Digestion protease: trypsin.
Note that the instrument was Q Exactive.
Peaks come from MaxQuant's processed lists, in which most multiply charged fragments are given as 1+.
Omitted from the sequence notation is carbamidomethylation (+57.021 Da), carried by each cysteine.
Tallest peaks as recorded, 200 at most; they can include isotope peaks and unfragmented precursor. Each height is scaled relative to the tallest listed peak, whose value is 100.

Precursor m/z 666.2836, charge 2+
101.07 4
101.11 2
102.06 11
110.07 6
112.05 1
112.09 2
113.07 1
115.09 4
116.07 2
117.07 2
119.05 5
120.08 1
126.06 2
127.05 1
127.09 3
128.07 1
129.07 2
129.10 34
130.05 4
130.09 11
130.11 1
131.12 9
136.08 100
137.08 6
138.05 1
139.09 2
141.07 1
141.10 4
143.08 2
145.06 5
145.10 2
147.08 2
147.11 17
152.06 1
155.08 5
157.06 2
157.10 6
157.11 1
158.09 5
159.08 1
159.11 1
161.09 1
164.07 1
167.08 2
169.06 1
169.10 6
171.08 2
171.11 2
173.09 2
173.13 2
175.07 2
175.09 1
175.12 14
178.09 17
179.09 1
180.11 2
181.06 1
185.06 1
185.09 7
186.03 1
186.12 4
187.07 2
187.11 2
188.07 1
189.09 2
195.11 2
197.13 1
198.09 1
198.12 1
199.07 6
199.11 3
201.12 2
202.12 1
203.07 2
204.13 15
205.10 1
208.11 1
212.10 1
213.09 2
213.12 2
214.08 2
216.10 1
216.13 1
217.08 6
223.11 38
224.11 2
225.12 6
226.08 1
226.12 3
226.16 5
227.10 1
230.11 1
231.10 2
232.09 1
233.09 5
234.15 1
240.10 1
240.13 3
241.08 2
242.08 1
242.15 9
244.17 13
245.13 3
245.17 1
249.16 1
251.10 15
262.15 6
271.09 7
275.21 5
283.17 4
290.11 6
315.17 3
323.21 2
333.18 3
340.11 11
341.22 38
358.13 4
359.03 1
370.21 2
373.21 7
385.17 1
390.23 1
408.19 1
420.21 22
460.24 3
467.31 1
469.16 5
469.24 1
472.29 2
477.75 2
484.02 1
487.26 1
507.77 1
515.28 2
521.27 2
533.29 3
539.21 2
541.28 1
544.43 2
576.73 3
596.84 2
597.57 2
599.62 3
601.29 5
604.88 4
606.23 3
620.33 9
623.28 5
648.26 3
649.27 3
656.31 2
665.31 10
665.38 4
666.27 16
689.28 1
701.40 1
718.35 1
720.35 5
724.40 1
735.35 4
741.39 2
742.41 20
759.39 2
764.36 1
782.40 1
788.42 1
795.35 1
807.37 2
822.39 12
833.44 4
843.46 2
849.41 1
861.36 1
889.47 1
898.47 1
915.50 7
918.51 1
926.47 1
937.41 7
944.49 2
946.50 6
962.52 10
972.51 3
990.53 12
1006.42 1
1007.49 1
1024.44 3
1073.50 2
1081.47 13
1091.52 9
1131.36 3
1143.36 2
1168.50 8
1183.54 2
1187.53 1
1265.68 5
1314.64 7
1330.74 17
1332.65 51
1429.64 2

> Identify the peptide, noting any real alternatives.
YSGSDSDSISEGK
ID confidence: 99%
Close rivals: none

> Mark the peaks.
101.11 K immonium, 102.06 E immonium, 129.10 y1-18, 130.09 y1-17, 130.11 y1-18 M+1, 136.08 Y immonium, 137.08 Y immonium M+1, 147.11 y1, 186.12 y2-18, 187.11 y2-17, 204.13 y2, 214.08 int(SGS-18), 223.11 a2, 224.11 a2 M+1, 232.09 int(SGS), 233.09 b2-18, 251.10 b2, 290.11 b3-18, 315.17 y3-18, 333.18 y3, 420.21 y4, 515.28 y5-18, 533.29 y5, 620.33 y6, 735.35 y7, 822.39 y8, 937.41 y9, 1024.44 y10, 1081.47 y11, 1168.50 y12

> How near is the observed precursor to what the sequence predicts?
From the calculated m/z, 666.2835, an error of +0.1 ppm follows.

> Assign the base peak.
The peak at m/z 136.08 comes from Y immonium, that is, the immonium ion of tyrosine.